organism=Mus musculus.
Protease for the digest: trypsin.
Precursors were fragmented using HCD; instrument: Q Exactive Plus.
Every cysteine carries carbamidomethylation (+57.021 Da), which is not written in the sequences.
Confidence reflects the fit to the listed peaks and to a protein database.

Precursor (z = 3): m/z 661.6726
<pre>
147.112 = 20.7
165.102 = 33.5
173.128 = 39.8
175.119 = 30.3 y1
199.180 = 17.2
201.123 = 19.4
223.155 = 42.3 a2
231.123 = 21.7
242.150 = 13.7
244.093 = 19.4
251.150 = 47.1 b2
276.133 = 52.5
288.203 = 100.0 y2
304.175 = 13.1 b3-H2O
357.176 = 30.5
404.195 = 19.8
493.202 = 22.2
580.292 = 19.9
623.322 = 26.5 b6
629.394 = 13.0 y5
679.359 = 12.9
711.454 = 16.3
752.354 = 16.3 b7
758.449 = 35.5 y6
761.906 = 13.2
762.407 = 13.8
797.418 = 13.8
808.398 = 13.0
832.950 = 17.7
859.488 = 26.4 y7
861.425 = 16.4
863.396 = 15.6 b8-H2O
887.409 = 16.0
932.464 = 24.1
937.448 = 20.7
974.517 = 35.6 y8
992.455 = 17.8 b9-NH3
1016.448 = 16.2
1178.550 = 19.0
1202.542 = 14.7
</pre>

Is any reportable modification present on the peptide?
Nope.

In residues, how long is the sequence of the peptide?
Residues: 17.

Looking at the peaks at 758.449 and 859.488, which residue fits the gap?
The gap equals 101.039 and corresponds to threonine (T), which has a residue mass of 101.048.

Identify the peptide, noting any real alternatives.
{"HLAETAEEKDTELLDLR": 0.99}

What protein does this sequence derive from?
Neuron navigator 1 (Nav1, Q8CH77), residues 1125 to 1141.

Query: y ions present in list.
y1, y2, y5, y6, y7 and y8.